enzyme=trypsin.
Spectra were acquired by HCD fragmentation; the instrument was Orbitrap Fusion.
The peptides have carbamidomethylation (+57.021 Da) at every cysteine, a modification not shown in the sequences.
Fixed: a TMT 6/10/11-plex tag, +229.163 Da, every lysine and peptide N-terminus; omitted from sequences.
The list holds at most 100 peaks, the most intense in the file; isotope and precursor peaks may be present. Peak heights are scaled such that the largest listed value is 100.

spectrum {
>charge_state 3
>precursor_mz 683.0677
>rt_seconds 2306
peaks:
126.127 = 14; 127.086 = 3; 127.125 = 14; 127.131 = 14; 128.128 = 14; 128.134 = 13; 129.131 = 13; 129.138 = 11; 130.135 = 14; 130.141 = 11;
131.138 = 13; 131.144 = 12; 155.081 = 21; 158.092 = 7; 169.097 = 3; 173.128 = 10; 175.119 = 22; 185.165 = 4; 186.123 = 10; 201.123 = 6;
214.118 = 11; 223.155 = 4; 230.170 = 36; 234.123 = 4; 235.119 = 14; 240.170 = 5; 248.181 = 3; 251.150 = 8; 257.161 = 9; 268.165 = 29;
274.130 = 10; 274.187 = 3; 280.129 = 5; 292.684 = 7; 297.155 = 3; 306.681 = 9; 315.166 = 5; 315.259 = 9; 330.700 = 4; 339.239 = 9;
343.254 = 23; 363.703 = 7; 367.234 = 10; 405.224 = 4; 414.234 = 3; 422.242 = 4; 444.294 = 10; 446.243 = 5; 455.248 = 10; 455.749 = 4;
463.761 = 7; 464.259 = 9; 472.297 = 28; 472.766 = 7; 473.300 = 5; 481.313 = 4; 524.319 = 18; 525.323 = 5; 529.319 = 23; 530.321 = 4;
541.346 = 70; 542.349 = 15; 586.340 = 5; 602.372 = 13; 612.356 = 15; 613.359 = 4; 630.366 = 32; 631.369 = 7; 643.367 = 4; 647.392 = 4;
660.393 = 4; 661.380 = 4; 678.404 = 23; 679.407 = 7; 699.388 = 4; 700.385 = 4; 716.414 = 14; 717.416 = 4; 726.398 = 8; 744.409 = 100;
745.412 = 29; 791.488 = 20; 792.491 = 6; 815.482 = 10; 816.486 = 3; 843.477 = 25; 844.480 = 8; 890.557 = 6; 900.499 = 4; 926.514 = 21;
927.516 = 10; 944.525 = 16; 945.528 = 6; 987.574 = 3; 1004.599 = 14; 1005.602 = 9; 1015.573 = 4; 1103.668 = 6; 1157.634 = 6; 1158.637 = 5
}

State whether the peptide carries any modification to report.
No.

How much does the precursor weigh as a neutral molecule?
2046.181 Da, the result of (m/z minus 1.00728) times 3.

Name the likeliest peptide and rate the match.
#1 LEGTNVTVNVLHPGIVR: 99%

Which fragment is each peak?
tag reporter at 126.127, internal PG-CO at 127.086, tag reporter at 127.125, tag reporter at 127.131, tag reporter at 128.128, tag reporter at 128.134, tag reporter at 129.131, tag reporter at 129.138, tag reporter at 130.135, tag reporter at 130.141, tag reporter at 131.138, tag reporter at 131.144, internal PG at 155.081, y1-NH3 at 158.092, internal VT-CO at 173.128, y1 at 175.119, internal NV-CO at 186.123, internal VT at 201.123, internal NV at 214.118, internal LH-CO at 223.155, cleaved tag at 230.170, internal HP at 235.119, internal LH at 251.150, y2-NH3 at 257.161, internal PGI at 268.165, y2 at 274.187, internal TNV-H2O at 297.155, internal TNV at 315.166, a1 at 315.259, b1 at 343.254, internal PGIV at 367.234, internal LHPG at 405.224, internal NVTV at 414.234, y4 at 444.294, internal NVLH at 464.259, b2 at 472.297, b2 13C at 473.300, y5-NH3 at 524.319, y5-NH3 13C at 525.323, b3 at 529.319, b3 13C at 530.321, y5 at 541.346, y5 13C at 542.349, a4 at 602.372, b4-H2O at 612.356, b4-H2O 13C at 613.359, b4 at 630.366, b4 13C at 631.369, y6-NH3 at 661.380, y6 at 678.404, y6 13C at 679.407, a5 at 716.414, a5 13C at 717.416, b5-H2O at 726.398, b5 at 744.409, b5 13C at 745.412, y7 at 791.488, y7 13C at 792.491, a6 at 815.482, a6 13C at 816.486, b6 at 843.477, b6 13C at 844.480, y8 at 890.557, b7-H2O at 926.514, b7-H2O 13C at 927.516, b7 at 944.525, b7 13C at 945.528, y9-NH3 at 987.574, y9 at 1004.599, y9 13C at 1005.602, y10 at 1103.668, b9 at 1157.634, b9 13C at 1158.637

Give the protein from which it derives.
Retinol dehydrogenase 14 (Rdh14, A6HAN7), residues 233 to 249.

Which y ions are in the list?
y1, y2, y4, y5, y6, y7, y8, y9 and y10.

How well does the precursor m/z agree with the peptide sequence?
The calculated m/z equals 683.0669; accordingly, the error equals +1.2 ppm.

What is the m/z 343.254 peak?
The ion b1 accounts for m/z 343.254: the first residue (L), charge 1+.